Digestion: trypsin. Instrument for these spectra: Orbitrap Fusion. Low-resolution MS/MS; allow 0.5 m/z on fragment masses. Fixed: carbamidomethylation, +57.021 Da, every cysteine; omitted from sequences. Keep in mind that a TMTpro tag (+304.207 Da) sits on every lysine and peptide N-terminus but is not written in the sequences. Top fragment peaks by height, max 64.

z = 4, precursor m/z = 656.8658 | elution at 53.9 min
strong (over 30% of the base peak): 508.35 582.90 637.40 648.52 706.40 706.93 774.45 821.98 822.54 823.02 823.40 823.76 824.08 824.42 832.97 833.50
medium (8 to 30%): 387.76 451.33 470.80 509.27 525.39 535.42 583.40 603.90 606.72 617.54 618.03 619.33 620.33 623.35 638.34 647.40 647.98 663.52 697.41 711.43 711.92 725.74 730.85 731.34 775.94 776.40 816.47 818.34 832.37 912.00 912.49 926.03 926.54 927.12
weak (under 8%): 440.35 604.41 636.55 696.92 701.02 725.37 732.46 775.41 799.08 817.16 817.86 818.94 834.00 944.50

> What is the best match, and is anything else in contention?
KAAGIDEQENWHEGK
Match confidence: 99%

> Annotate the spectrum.
451.33 is y1; 508.35 is y2; 637.40 is y3; 774.45 is y4; 387.76 is y4(2+); 730.85 is y9(2+); 944.50 is y14(2+); 440.35 is b3(2+); 525.39 is b5(2+); 647.40 is b7(2+); 711.43 is b8(2+); 775.94 is b9(2+); 832.97 is b10(2+); 926.03 is b11(2+); 620.33 is y3-NH3; 582.90 is b6(2+) or y12(3+); 509.27 is y2 13C; 638.34 is y3 13C; 775.41 is y4 13C